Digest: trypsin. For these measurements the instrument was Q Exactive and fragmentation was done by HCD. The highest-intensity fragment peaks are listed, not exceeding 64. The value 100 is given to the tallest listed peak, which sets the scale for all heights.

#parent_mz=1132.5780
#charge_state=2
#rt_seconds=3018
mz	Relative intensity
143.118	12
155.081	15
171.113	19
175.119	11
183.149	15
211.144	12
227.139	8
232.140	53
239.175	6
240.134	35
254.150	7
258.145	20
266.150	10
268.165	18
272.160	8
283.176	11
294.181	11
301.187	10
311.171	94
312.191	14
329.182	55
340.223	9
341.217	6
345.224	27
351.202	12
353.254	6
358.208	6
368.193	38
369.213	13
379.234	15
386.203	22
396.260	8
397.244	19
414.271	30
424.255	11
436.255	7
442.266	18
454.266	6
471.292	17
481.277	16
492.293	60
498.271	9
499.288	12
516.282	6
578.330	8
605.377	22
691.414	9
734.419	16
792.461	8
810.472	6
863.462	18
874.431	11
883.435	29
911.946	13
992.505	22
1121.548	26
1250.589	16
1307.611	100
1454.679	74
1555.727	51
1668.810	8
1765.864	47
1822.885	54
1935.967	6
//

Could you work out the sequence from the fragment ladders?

The precursor ion at m/z 1132.5780 carries charge 2+, so its neutral mass is 2263.141 Da.

y ladder as read from the C-terminus, with water plus a proton (19.018) as the base:
y1 175.119: +156.101 = R
y2 232.140: +57.021 = G
y3 345.224: +113.084 = L/I
y4 492.293: +147.069 = F
y5 605.377: +113.084 = L/I
y6 734.419: +129.042 = E
y7 863.462: +129.043 = E
y8 992.505: +129.043 = E
y9 1121.548: +129.043 = E
y10 1250.589: +129.041 = E
y11 1307.611: +57.022 = G
y12 1454.679: +147.068 = F
y13 1555.727: +101.048 = T
y14 1668.810: +113.083 = L/I
y15 1765.864: +97.054 = P
y16 1822.885: +57.021 = G
y17 1935.967: +113.082 = L/I
From the last y ion to the whole peptide (MH+): 328.18 = a gap, not read here

Here is the b series, read from the N-terminus and starting from a proton (1.007):
b2 171.113: +170.106 = perhaps A + V, or G + L/I (order unknown)
b3 258.145: +87.032 = S
b4 329.182: +71.037 = A
b5 442.266: +113.084 = L/I
b6 499.288: +57.022 = G
b 810.472: +311.184 = a gap, not read here

Putting the steps together: (170.106 Da)SALGPLTFGEEEEELFLGR. This is not a full sequence. Mass does not tell L from I, so L stands for either.

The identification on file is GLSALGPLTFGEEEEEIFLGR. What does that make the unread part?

Gap 170.106 -> GL (170.106)
Calculated mass 2263.137 Da; observed 2263.141 Da.

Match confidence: firm
Fragment ions:
mz,ion
143.118,a2
155.081,int(GP)
171.113,b2
175.119,y1
183.149,int(PL-CO)
211.144,int(PL)
232.140,y2
240.134,b3-H2O
254.150,int(LSA-H2O)
258.145,b3
268.165,int(LGP)
272.160,int(LSA)
294.181,int(PLT-H2O)
301.187,a4
311.171,b4-H2O
312.191,int(PLT)
329.182,b4
345.224,y3
369.213,int(GPLT)
414.271,a5
424.255,b5-H2O
442.266,b5
471.292,a6
481.277,b6-H2O
492.293,y4
499.288,b6
516.282,int(PLTFG)
578.330,b7-H2O
605.377,y5
691.414,b8-H2O
734.419,y6
792.461,b9-H2O
810.472,b9
863.462,y7
874.431,y15-H2O++
883.435,y15++
911.946,y16++
992.505,y8
1121.548,y9
1250.589,y10
1307.611,y11
1454.679,y12
1555.727,y13
1668.810,y14
1765.864,y15
1822.885,y16
1935.967,y17